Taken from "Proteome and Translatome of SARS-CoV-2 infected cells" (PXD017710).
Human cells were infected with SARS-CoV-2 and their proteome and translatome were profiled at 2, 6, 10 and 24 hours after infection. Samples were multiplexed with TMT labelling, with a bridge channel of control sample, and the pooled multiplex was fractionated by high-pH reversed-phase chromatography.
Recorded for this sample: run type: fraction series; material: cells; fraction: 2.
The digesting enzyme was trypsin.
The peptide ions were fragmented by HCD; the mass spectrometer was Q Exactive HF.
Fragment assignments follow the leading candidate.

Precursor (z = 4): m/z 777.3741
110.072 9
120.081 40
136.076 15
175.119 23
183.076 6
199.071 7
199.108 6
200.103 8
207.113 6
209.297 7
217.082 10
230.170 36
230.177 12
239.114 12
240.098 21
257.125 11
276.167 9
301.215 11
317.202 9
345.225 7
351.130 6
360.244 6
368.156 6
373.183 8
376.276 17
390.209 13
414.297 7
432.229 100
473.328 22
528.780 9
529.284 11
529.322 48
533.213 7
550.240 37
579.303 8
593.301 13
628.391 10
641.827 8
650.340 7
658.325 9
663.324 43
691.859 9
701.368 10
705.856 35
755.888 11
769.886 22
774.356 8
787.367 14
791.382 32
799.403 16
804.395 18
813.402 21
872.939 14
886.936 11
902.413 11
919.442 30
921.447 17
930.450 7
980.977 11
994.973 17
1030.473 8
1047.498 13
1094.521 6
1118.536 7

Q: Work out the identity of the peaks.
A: y1 = 175.119 | y2 = 276.167 | y3 = 390.209 | y4 = 550.240 | y5 = 663.324 | y6 = 791.382 | y7 = 919.442 | y8 = 1047.498 | y9 = 1118.536 | b1 = 317.202 | b2 = 432.229 | b3 = 529.284 | b4 = 658.325 | b5 = 787.367 | b7(2+) = 528.780 | b8(2+) = 593.301 | b9(2+) = 641.827 | b10(2+) = 705.856 | b11(2+) = 769.886 | b12(2+) = 813.402 | b13(2+) = 886.936 | b14(2+) = 930.450 | b15(2+) = 994.973 | b17(2+) = 1094.521 | y3-NH3 = 373.183 | y4-NH3 = 533.213 | y6-NH3 = 774.356 | y7-NH3 = 902.413 | b12-H2O(2+) = 804.395 | b14-H2O(2+) = 921.447 | int. SE-H2O = 199.071 | int. AQ = 200.103 | int. SE = 217.082 | int. QQ = 257.125 | imm. F = 120.081 | intact tag = 230.170

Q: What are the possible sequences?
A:
* [TMT6plex]-SDPEELREPQQSFSEAQQQLC[Carbamidomethyl]NTR - 99%

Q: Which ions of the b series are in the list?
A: b1, b2, b3, b4, b5, b7, b8, b9, b10, b11, b12, b13, b14, b15 and b17.

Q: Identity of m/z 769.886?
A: The ion observed at m/z 769.886 is b11(2+). It represents the first 11 residues (SDPEELREPQQ), charge 2+.